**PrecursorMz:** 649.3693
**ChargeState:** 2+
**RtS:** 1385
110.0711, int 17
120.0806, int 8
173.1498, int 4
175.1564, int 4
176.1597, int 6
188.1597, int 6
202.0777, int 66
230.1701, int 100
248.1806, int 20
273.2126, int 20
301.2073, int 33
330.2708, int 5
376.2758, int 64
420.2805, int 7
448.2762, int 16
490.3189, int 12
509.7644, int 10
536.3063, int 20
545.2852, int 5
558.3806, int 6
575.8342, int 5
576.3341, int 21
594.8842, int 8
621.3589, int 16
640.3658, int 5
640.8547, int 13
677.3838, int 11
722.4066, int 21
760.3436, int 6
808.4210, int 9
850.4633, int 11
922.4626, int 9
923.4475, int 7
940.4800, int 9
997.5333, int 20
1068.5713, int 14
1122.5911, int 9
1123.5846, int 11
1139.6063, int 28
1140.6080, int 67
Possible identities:
- [+229.1629]-AFQTMNK[+229.1629] [very strong, 99%]
Modifications: a TMT 6/10/11-plex tag on the N-terminus and a TMT 6/10/11-plex tag on K7 | Formula: C52[13C]8H98N12[15N]2O15S | Mass error: -2.0 ppm | Observed mass: 1296.724 Da
Identified fragments: imm. F = 120.0806, intact tag = 230.1701, a(1) = 273.2126, b(1) = 301.2073, y(1) = 376.2758, a(2) = 420.2805, b(2) = 448.2762, y(2) = 490.3189, b(3) = 576.3341, y(3) = 621.3589, p-18^2 = 640.3658, p-17^2 = 640.8547, b(4) = 677.3838, y(4) = 722.4066, b(5) = 808.4210, y(5) = 850.4633, b(6) = 922.4626, y(6) = 997.5333

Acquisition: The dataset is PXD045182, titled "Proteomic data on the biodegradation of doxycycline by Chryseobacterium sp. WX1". Organism(s): Chryseobacterium sp. P567. Conditions of this sample: strain: WX1; material: cells; time: 24 h; medium: doxycycline degradation medium. The peptides result from digestion with trypsin. Instrument = Orbitrap Exploris 480; fragmentation = HCD.